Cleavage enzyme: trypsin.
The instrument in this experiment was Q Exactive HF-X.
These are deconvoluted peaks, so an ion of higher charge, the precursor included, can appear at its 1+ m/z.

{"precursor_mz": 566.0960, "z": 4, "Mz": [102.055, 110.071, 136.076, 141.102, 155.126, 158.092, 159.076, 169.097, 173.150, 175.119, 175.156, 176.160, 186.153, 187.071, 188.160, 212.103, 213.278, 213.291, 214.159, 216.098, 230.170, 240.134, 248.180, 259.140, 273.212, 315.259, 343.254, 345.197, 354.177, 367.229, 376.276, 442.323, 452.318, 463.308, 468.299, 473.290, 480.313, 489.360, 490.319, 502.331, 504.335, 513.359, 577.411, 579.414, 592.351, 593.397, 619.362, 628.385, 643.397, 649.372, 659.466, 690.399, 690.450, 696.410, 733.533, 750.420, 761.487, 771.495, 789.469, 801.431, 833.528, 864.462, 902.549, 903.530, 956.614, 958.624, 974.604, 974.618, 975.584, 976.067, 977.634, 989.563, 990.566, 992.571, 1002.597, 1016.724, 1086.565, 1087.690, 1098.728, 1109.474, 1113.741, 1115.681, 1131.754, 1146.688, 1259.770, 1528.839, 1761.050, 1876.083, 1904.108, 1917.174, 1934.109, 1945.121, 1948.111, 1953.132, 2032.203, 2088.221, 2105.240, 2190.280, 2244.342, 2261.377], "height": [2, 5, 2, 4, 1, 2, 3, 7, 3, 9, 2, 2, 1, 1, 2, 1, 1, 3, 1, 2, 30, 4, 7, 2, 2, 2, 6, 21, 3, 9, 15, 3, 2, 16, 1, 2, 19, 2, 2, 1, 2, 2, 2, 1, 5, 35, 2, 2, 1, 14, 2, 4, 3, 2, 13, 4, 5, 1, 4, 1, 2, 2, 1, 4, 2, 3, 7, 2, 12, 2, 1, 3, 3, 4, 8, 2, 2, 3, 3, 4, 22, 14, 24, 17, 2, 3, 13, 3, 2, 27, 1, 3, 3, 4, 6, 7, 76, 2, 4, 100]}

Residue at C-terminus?
The residue is lysine (K).

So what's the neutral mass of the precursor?
Take the m/z, subtract 1.00728, multiply what remains by 4, and you get 2260.355 Da.

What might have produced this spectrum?
- [TMT6plex]-N[Deamidated]GK[TMT6plex]GSVLPNSDK[TMT6plex]K[TMT6plex]: 99%

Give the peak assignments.
cleaved tag 230.170
b1 345.197
y1 376.276
y4++ 468.299
y2 733.533
b5 903.530
a6 974.604
b6 1002.597
a7 1087.690
b7 1115.681
y6 1146.688
y7 1259.770
b11 1528.839
y12 1917.174

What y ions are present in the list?
y1, y2, y4, y6, y7 and y12.